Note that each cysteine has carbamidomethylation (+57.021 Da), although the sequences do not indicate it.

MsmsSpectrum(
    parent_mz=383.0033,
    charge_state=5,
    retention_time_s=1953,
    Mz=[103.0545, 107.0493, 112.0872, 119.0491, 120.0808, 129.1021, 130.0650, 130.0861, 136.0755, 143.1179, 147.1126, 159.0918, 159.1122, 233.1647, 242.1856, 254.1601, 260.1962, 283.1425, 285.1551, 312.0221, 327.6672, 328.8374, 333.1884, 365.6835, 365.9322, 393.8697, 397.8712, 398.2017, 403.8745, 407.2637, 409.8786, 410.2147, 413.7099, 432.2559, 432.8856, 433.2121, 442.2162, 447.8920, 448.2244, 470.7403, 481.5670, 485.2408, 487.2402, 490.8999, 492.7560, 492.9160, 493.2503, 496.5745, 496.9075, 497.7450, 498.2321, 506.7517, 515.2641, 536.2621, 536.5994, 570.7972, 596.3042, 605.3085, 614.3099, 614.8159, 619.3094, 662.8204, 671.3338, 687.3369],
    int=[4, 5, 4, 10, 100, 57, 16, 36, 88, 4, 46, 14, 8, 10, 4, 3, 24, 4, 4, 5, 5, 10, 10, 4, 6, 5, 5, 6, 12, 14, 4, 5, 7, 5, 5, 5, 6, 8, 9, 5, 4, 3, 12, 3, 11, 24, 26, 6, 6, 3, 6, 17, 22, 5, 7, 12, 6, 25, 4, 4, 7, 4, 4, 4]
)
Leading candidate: PREDRATWKSNYFLK
Chance of being right: 99%
Mods: none
Error: +0.1 ppm
Matched intensity: 63%
Bond coverage: 12 of 14
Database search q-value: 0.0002
Observed mass: 1909.980 Da
Marked peaks: {"y1+": 147.1126, "y2+": 260.1962, "y3+": 407.2637, "y14+++": 605.3085, "b2+": 254.1601, "b4+": 498.2321, "b5++": 327.6672, "b7++": 413.7099, "b8++": 506.7517, "b9++": 570.7972, "b10++": 614.3099, "b10+++": 409.8786, "b11++": 671.3338, "b11+++": 447.8920, "y1-H2O+": 129.1021, "y1-NH3+": 130.0861, "y2-H2O+": 242.1856, "b8-H2O++": 497.7450, "b11-NH3++": 662.8204, "Imm-R-NH3": 112.0872, "Imm-F": 120.0808, "Imm-Y": 136.0755, "Imm-W": 159.0918, "b10+++ 13C": 410.2147, "b11+++ 13C": 448.2244, "b10++ 13C": 614.8159}

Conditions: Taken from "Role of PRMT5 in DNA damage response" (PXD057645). Taxonomy: Homo sapiens. The proteins had been digested by trypsin. Instrument: Orbitrap Exploris 240; fragmentation: HCD.